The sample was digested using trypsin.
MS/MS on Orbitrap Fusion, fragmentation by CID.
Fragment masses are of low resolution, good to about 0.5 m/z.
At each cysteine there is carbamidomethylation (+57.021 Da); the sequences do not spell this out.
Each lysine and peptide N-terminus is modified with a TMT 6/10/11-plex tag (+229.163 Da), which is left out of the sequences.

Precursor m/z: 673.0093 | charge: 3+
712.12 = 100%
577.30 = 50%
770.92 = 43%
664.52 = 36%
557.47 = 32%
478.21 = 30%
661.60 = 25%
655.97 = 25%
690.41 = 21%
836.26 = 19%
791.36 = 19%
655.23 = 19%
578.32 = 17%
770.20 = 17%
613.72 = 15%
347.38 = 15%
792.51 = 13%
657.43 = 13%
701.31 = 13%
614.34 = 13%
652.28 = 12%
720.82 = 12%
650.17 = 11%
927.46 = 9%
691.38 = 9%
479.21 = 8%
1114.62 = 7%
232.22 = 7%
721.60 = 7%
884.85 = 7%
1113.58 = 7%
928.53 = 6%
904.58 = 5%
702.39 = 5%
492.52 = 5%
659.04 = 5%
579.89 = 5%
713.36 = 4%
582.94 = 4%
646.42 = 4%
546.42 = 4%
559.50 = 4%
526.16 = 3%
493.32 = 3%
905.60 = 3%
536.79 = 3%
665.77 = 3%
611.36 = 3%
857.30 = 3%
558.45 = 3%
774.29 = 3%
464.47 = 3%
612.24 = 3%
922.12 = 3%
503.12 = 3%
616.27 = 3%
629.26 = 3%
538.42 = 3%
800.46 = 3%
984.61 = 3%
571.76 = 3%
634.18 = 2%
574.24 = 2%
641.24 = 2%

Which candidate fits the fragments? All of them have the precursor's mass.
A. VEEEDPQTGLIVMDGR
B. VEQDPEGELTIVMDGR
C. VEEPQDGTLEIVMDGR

B (VEQDPEGELTIVMDGR). Match counts for b and y ions: 6 for A, 12 for B and 7 for C.

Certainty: very strong
Peak labels: {"y2": 232.22, "y4": 478.21, "y5": 577.30, "y6": 690.41, "y7": 791.36, "y8": 904.58, "y12 2+": 659.04, "b4": 701.31, "b6": 927.46, "b7": 984.61, "b8": 1113.58, "b8 2+": 557.47, "b9 2+": 613.72, "b10 2+": 664.52, "b11 2+": 720.82, "b15 2+": 922.12, "b10-H2O 2+": 655.23, "b11-H2O 2+": 712.12, "y4 isotope": 479.21, "y5 isotope": 578.32, "y6 isotope": 691.38, "b4 isotope": 702.39, "y8 isotope": 905.60, "b6 isotope": 928.53}